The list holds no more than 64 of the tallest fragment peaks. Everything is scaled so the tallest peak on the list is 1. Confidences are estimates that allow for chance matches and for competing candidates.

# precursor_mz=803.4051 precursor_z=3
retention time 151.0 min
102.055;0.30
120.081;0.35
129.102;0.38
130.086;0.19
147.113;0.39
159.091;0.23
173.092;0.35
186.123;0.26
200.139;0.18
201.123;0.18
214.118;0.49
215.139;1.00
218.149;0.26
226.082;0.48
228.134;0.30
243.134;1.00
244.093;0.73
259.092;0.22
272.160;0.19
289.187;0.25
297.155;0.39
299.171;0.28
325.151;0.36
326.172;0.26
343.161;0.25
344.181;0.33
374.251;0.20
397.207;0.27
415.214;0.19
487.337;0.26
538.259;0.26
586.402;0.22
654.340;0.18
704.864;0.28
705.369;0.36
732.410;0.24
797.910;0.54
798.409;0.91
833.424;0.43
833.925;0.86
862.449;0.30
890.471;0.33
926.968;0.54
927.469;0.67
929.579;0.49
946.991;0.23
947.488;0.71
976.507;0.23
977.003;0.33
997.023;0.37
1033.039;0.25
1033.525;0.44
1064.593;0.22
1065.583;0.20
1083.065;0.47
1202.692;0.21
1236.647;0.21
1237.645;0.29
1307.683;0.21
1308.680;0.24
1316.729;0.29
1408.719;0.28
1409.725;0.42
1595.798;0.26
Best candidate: ENVNVEEMFNC[Carbamidomethyl]ITELVLRAK
ID confidence: 99%
Mods: carbamidomethylation on C11 | Monoisotopic mass: 2407.1876 Da | Error: +2.4 ppm | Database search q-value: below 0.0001 | Protein: Ras-related protein Rab-35 (RAB35, Q15286) | Residues: 153-172 | Neutral mass: 2407.193 Da | Stretches of unproven order: E1-N2, E7-M8, C11-I12, T13-L15
Fragment matches: {"a1": 102.055, "Imm-F": 120.081, "y1-H2O": 129.102, "y1-NH3": 130.086, "y1": 147.113, "y2-H2O": 200.139, "y2-NH3": 201.123, "y2": 218.149, "b2-H2O": 226.082, "b2": 244.093, "b3-H2O": 325.151, "internal ITE-H2O": 326.172, "b3": 343.161, "internal ITE": 344.181, "y3": 374.251, "y4": 487.337, "b5-H2O": 538.259, "y5": 586.402, "y12(2+)": 732.410, "y14(2+)": 862.449, "y15(2+)": 926.968, "y15(2+)+i": 927.469, "y8": 929.579, "y16(2+)": 976.507, "y16(2+)+i": 977.003, "y17(2+)": 1033.525, "y18(2+)": 1083.065, "y10": 1202.692, "y11": 1316.729}

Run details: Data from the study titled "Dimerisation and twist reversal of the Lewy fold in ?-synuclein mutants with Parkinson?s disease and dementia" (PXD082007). The specimen is from Homo sapiens. Recorded for this sample: material: brain; extract: sarkosyl-insoluble fraction; clinical group: Parkinson's disease; method: label-free LC-MS/MS, Q Exactive Plus. Digest: trypsin. Fragmentation = HCD.